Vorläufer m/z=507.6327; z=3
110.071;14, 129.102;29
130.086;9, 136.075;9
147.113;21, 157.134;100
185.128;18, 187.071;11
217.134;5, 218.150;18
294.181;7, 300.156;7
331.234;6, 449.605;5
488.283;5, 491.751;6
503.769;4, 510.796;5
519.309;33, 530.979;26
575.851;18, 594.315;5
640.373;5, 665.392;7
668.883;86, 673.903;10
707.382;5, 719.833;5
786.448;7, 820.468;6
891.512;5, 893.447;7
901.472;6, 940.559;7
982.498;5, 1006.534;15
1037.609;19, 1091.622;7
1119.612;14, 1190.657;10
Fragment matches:
* 129.102 = y1-H2O
* 130.086 = y1-NH3
* 147.113 = y1
* 157.134 = a2
* 185.128 = b2
* 187.071 = internal-GE
* 218.150 = y2
* 300.156 = internal-IGE
* 331.234 = y3
* 510.796 = y9-NH3^2+
* 519.309 = y9^2+
* 575.851 = y10^2+
* 640.373 = y11^2+
* 668.883 = y12^2+
* 707.382 = internal-PPRDQL
* 940.559 = y8
* 1037.609 = y9
* 1190.657 = b11
Sequence: AIGELPPRDQLLAK, probability 99%
Bonds covered: 8 of 13
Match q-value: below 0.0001
Taxon: Akkermansia muciniphila
Precursor neutral mass: 1519.876 Da
Residues whose order the peaks leave open: A1-I2, P7-L11

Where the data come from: This one is from Akkermansia muciniphila ATCC BAA-835. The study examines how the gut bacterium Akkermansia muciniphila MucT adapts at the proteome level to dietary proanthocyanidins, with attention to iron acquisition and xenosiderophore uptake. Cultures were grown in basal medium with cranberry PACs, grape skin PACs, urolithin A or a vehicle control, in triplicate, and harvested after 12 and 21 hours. Sample conditions: strain: MucT (ATCC BAA-835); material: cells; medium: basal medium; treatment: vehicle control; time: 21 h. Protease for the digest: trypsin. Instrument: Orbitrap Exploris 480 (fragmentation by HCD).